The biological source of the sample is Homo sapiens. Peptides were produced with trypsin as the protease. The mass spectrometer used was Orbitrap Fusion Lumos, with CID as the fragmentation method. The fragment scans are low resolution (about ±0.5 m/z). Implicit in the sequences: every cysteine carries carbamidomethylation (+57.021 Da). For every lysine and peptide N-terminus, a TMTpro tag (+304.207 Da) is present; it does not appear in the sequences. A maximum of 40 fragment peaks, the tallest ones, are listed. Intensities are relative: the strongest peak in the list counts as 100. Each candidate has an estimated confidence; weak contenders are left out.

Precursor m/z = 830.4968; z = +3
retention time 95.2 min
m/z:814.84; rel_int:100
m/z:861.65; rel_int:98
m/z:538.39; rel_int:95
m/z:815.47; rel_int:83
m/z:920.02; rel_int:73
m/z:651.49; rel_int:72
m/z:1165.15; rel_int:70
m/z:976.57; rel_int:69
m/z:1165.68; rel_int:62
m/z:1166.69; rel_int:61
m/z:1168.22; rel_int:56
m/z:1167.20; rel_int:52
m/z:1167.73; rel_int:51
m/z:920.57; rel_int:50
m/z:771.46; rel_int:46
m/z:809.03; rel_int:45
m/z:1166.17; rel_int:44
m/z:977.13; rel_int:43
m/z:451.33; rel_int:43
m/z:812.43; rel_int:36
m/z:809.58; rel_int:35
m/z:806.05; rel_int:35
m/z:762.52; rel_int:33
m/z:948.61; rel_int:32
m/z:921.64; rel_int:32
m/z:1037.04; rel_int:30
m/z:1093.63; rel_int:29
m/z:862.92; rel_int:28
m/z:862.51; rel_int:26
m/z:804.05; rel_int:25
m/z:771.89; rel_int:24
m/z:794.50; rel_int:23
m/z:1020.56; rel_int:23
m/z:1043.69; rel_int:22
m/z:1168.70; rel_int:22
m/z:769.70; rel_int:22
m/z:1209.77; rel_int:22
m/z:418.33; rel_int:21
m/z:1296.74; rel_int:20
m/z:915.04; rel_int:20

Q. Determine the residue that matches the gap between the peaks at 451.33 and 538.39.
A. The residue mass of serine (S) is 87.03, which matches the gap of 87.06.

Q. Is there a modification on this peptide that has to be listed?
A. None to report.

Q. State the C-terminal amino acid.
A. Lysine (K).

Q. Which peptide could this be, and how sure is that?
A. IKELTSTCSPIISK (confidence 99%)

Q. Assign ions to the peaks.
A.
- 451.33: y1+
- 538.39: y2+
- 651.49: y3+
- 861.65: y5+
- 948.61: y6+
- 1209.77: y8+
- 1296.74: y9+
- 1037.04: y13++
- 418.33: b1+
- 771.46: b8++
- 814.84: b9++
- 920.02: b11++
- 976.57: b12++
- 1020.56: b13++
- 862.51: y5+ M+1